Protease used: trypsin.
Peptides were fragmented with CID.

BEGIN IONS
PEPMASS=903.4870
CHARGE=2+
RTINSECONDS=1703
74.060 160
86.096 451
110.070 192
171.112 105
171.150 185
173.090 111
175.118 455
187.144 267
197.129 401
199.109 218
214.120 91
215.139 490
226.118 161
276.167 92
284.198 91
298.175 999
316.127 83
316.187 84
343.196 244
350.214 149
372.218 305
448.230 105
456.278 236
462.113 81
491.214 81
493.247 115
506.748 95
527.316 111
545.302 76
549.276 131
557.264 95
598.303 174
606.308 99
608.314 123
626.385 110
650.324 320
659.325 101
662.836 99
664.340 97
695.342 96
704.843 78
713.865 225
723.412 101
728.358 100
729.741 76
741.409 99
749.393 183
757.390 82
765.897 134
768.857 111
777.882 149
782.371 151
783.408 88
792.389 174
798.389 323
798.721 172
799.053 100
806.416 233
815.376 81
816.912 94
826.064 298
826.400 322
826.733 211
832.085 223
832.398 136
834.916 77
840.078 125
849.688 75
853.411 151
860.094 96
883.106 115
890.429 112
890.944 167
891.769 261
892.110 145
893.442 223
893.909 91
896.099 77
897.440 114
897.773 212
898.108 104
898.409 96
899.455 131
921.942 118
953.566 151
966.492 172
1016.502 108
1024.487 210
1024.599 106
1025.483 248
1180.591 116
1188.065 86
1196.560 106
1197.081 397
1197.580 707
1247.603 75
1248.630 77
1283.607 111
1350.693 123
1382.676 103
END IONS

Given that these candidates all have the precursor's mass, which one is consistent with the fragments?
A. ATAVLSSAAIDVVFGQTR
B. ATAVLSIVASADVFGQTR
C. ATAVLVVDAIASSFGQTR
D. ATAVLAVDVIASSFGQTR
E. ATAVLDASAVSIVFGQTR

Answer: D
Matched fragment ions of the b and y series: 7 for A, 8 for B, 13 for C, 17 for D and 7 for E.

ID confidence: high
Assignments: y1 (175.118) | immonium L/I (86.096) | b4 (343.196) | b5 (456.278) | y9 (966.492) | b3-H2O (226.118) | immonium T (74.060) | y8 (853.411) | y7 (782.371) | b10 (953.566) | y5 (608.314) | y13 (1350.693) | y11 (1180.591) | b2 (173.090) | b6 (527.316) | b7 (626.385) | b11 (1024.599) | b8 (741.409) | y6 (695.342) | y2 (276.167)
Likely interfering peptide: LTTPTYGDLNHLVSATMSGVTTC[Carbamidomethyl]LR (3+), giving b2 (215.139) | b3 (316.187) | y3 (448.230) | y4 (549.276) | y5 (650.324) | y6 (749.393) | y7 (806.416) | y8 (893.442) | y9 (1024.487) | y12 (1283.607) | y13 (1382.676)